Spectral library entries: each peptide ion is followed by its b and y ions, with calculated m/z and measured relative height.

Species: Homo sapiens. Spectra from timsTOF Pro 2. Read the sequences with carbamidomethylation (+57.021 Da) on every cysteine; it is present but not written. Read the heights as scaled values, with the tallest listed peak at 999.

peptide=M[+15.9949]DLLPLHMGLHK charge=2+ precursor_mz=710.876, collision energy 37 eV
263.070 | 514 [b2]; 376.154 | 751 [b3]; 397.256 | 257 [y3]; 454.277 | 277 [y4]; 489.238 | 854 [b4]
585.318 | 223 [y5]; 586.291 | 285 [b5]; 722.377 | 131 [y6]; 835.461 | 362 [y7]; 836.433 | 31 [b7]
932.513 | 999 [y8]; 967.474 | 166 [b8]; 1024.495 | 328 [b9]; 1045.598 | 154 [y9]; 1137.579 | 194 [b10]
1158.682 | 274 [y10]; 1273.708 | 177 [y11]

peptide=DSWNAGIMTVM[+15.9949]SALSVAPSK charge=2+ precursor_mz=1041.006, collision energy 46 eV
331.198 | 502 [y3]; 402.235 | 478 [y4]; 503.188 | 754 [b4]; 588.335 | 685 [y6]; 631.247 | 999 [b6]
744.331 | 540 [b7]; 1105.592 | 829 [y11]; 1206.640 | 528 [y12]; 1337.680 | 364 [y13]; 1493.676 | 182 [b14]
1578.823 | 346 [y16]; 1679.777 | 302 [b16]

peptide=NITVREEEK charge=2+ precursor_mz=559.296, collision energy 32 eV
276.155 | 154 [y2]; 329.182 | 691 [b3]; 534.241 | 702 [y4]; 690.342 | 537 [y5]; 713.394 | 508 [b6]
789.410 | 691 [y6]; 842.437 | 748 [b7]; 890.458 | 525 [y7]; 971.479 | 999 [b8]

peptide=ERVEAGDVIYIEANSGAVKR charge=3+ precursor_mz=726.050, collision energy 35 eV
485.254 | 999 [b9²⁺]; 530.341 | 884 [y5]; 802.453 | 550 [y8]; 856.416 | 105 [b8]; 931.496 | 406 [y9]
969.500 | 397 [b9]; 1132.563 | 196 [b10]

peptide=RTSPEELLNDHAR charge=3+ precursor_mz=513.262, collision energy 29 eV
286.145 | 819 [b5²⁺]; 306.646 | 227 [y5²⁺]; 350.667 | 734 [b6²⁺]; 383.215 | 606 [y3]; 498.242 | 279 [y4]
571.283 | 653 [b5]; 612.285 | 360 [y5]; 646.815 | 796 [b11²⁺]; 700.326 | 999 [b6]; 725.369 | 592 [y6]
813.410 | 653 [b7]; 838.453 | 459 [y7]; 926.494 | 511 [b8]

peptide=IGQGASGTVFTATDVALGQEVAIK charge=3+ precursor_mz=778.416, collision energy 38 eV
299.171 | 422 [b3]; 427.230 | 271 [b5]; 559.345 | 510 [y5]; 687.404 | 406 [y6]; 744.425 | 791 [y7]
771.400 | 729 [b9]; 857.509 | 999 [y8]; 918.468 | 448 [b10]; 928.546 | 734 [y9]; 1019.516 | 624 [b11]
1027.615 | 359 [y10]; 1090.553 | 354 [b12]; 1243.689 | 135 [y12]; 1306.627 | 349 [b14]; 1476.733 | 651 [b16]

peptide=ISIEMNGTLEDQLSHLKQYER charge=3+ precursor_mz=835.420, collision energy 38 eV
443.250 | 597 [b4]; 467.225 | 680 [y3]; 595.283 | 749 [y4]; 651.352 | 791 [y10²⁺]; 908.963 | 590 [y15²⁺]
965.984 | 721 [y16²⁺]; 1031.505 | 833 [y17²⁺]; 1096.026 | 534 [y18²⁺]; 1173.637 | 999 [y9]; 1196.084 | 83 [y20²⁺]

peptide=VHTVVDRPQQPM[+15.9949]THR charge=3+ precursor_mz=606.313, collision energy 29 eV
237.135 | 470 [b2]; 338.182 | 309 [b3]; 437.251 | 476 [b4]; 536.319 | 482 [b5]; 740.378 | 570 [y12²⁺]
790.902 | 999 [y13²⁺]; 1010.484 | 91 [y8]

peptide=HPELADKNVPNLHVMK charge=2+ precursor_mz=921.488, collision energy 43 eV
791.405 | 751 [b7]; 905.448 | 529 [b8]; 1004.516 | 999 [b9]; 1179.667 | 905 [y10]; 1294.694 | 529 [y11]

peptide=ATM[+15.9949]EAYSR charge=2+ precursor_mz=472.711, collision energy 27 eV
262.151 | 555 [y2]; 320.127 | 476 [b3]; 425.214 | 622 [y3]; 449.170 | 743 [b4]; 496.251 | 968 [y4]
625.294 | 999 [y5]; 772.329 | 586 [y6]

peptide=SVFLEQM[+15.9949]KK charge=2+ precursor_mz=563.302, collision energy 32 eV
334.176 | 999 [b3]; 422.243 | 201 [y3]; 550.302 | 534 [y4]; 679.344 | 562 [y5]; 792.428 | 488 [y6]
851.397 | 368 [b7]; 939.497 | 632 [y7]

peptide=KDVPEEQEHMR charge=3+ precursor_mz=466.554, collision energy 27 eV
306.159 | 724 [y2]; 343.198 | 544 [b3]; 443.218 | 550 [y3]; 528.232 | 640 [y8²⁺]; 569.293 | 473 [b5]
572.261 | 550 [y4]; 698.336 | 520 [b6]; 700.320 | 598 [y5]; 829.362 | 999 [y6]; 958.405 | 598 [y7]
1055.458 | 688 [y8]

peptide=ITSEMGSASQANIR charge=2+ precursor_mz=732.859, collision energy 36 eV
288.203 | 890 [y2]; 402.246 | 690 [y3]; 431.214 | 369 [b4]; 473.283 | 375 [y4]; 562.254 | 660 [b5]
601.342 | 454 [y5]; 688.374 | 769 [y6]; 706.308 | 818 [b7]; 759.411 | 605 [y7]; 777.345 | 684 [b8]
846.443 | 605 [y8]; 864.377 | 509 [b9]; 903.464 | 999 [y9]; 1034.505 | 896 [y10]; 1163.547 | 448 [y11]
1177.515 | 575 [b12]; 1250.579 | 630 [y12]; 1351.627 | 490 [y13]

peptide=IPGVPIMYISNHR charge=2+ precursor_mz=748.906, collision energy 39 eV
367.234 | 884 [b4]; 426.221 | 682 [y3]; 626.337 | 980 [y5]; 708.411 | 596 [b7]; 789.400 | 999 [y6]
871.475 | 701 [b8]; 920.441 | 932 [y7]; 1130.578 | 845 [y9]; 1286.667 | 922 [y11]